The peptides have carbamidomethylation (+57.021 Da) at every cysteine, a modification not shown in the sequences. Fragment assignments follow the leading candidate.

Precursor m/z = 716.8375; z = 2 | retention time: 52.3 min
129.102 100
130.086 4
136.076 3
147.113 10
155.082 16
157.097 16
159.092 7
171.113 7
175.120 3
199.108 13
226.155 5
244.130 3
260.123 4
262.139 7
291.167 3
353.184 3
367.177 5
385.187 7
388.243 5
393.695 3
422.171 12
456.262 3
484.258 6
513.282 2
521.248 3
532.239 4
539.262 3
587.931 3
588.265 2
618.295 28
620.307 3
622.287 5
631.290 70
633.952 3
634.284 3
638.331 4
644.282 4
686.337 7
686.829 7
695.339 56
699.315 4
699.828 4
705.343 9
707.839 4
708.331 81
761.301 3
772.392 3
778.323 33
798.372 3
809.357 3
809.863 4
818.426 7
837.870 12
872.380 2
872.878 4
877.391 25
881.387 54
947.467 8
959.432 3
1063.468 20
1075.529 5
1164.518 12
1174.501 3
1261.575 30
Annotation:
  129.102 y1-18
  708.331 precursor-17(2+)
  631.290 y10(2+)
  778.323 y6
  1261.575 y10
  618.295 y5
  877.391 y7
  1063.468 y8
  199.108 PT internal
  422.171 y3
  1164.518 y9
  147.113 y1
  159.092 imm W
  385.187 PTW internal
  262.139 y2
  171.113 PT-28 internal
  484.258 PTWV internal
  367.177 PTW-18 internal
  622.287 y10-18(2+)
  644.282 PTWVC internal
  638.331 b5-17
  130.086 y1-17
  532.239 y8(2+)
  707.839 precursor-18(2+)
  539.262 b4-17
  244.130 y2-18
  761.301 y6-17
  353.184 b3-17
Best candidate: [+43.0058]-KPTWVCPVCDK
Estimated confidence: 99%
Modifications: carbamylation on the N-terminus; Chemical formula: C62H97N17O18S2; Matched intensity: 65%

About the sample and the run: The biological material was derived from Homo sapiens. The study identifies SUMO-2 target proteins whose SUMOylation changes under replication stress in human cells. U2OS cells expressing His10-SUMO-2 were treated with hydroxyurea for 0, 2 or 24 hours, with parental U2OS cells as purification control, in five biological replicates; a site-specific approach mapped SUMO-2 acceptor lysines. Conditions of this sample: strain: U2OS; treatment: hydroxyurea; time: 2 h; extract: His10-SUMO-2 conjugate purification (denaturing). Enzymatic digestion was performed using trypsin. Fragmented using HCD.